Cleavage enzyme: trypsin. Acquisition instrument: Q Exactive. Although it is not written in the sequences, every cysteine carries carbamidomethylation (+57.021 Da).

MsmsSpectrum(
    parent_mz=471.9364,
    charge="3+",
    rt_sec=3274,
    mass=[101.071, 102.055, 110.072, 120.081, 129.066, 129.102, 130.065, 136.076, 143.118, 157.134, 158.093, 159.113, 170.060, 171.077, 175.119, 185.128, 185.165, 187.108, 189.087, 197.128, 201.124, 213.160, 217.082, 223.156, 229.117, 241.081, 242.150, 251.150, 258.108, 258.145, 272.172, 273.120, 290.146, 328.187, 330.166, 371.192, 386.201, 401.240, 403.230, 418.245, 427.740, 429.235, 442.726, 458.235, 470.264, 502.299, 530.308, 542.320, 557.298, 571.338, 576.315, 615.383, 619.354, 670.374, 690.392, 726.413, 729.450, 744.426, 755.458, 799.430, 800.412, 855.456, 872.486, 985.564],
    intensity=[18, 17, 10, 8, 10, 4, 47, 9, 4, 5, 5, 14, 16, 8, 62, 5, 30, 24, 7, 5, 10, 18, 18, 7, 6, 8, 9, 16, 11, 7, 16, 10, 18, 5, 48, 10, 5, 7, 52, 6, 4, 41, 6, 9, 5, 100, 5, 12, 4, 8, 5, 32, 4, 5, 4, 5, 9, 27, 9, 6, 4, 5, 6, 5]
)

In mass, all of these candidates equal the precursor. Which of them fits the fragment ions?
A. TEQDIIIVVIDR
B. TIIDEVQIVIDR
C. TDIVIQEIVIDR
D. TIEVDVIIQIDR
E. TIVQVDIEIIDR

Option C: TDIVIQEIVIDR.

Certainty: 99%
Peak annotations: y1 at 175.12, y2 at 290.15, y3 at 403.23, y4 at 502.30, y5 at 615.38, y6 at 744.43, y7 at 872.49, y8 at 985.56, b2 at 217.08, b3 at 330.17, b4 at 429.24, b5 at 542.32, b6 at 670.37, y1-NH3 at 158.09, y2-NH3 at 273.12, y3-NH3 at 386.20, y6-H2O at 726.41, y7-NH3 at 855.46, y7-H2O++ at 427.74, a2 at 189.09, a4 at 401.24, internal IV-CO at 185.17, internal DI-CO at 201.12, internal IV at 213.16, internal DI at 229.12, internal IQ at 242.15, internal QE at 258.11, internal DIV at 328.19, internal IQE at 371.19, internal VIQE at 470.26, imm. Q at 101.07, imm. E at 102.06